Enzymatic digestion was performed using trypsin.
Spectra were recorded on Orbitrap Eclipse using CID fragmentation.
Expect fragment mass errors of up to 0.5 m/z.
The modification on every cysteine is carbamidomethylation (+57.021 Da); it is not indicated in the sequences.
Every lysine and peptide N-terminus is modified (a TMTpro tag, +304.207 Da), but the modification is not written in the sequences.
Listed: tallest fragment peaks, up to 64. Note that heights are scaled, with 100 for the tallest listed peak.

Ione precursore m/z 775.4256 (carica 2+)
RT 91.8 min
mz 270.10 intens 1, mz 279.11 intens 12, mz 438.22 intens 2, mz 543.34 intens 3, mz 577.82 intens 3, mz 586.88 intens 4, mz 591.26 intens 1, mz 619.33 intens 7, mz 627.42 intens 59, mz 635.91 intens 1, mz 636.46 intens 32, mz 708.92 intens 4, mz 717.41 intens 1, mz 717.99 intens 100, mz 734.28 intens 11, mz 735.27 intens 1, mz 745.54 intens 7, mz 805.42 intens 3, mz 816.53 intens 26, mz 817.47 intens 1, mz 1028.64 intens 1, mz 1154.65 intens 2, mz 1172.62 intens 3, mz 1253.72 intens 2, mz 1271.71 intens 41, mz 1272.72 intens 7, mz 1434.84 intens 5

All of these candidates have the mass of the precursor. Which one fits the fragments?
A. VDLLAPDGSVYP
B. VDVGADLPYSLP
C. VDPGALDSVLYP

A, sequence VDLLAPDGSVYP. b and y ions matched in the spectrum: 9 for A, 1 for B and 4 for C.

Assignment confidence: firm, 99%
Matched peaks: 279.11 [y2]; 734.28 [y7]; 805.42 [y8]; 745.54 [b4]; 816.53 [b5]; 1028.64 [b7]; 1172.62 [b9]; 1271.71 [b10]; 1434.84 [b11]; 619.33 [y6-H2O]; 1154.65 [b9-H2O]; 1253.72 [b10-H2O]; 735.27 [y7 iso1]; 817.47 [b5 iso1]; 1272.72 [b10 iso1]